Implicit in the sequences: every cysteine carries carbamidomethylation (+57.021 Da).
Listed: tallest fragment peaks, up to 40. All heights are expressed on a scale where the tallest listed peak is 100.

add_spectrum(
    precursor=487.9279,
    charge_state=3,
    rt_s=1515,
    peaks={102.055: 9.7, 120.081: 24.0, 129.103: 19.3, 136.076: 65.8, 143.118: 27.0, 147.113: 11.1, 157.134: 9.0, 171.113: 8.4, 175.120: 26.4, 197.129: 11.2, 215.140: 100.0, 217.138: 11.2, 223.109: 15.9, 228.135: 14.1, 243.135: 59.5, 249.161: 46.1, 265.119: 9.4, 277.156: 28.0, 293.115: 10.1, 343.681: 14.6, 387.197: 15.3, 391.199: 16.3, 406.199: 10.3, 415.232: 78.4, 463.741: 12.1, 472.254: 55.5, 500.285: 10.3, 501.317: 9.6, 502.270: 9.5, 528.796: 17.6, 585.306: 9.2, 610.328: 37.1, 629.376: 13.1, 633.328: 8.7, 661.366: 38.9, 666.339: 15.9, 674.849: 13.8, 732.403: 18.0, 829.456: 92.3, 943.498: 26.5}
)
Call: LEYLNPAGSVKDR 0.99
Modifications: none
Monoisotopic mass: 1460.7623 Da
Precursor mass error: -0.3 ppm
Share of listed intensity explained: 80%
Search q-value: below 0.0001
Precursor neutral mass: 1460.762 Da
Order not fixed by the main ion series: G8-D12
Ion assignments:
- y1, 175.120
- y6, 661.366
- y7, 732.403
- y8, 829.456
- y8²⁺, 415.232
- y9, 943.498
- y9²⁺, 472.254
- y10²⁺, 528.796
- y11²⁺, 610.328
- y12²⁺, 674.849
- b2, 243.135
- b3, 406.199
- b5, 633.328
- y4-NH3, 500.285
- y9-NH3²⁺, 463.741
- y12-NH3²⁺, 666.339
- a2, 215.140
- int LN, 228.135
- int YL-CO, 249.161
- int EY-CO, 265.119
- int YL, 277.156
- int EY, 293.115
- int YLN, 391.199
- immonium E, 102.055
- immonium Y, 136.076

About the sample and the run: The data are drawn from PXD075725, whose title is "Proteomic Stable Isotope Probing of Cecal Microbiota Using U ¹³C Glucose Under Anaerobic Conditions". Recorded for this sample: organism: mouse cecal microbiota; treatment: 100% U-13C glucose labelling; medium: deoxygenated M9 medium with 0.3 g/L sodium thioglycolate; setting: anaerobic incubation. The digesting enzyme was trypsin. The mass spectrometer used was Orbitrap Fusion Lumos, with HCD as the fragmentation method.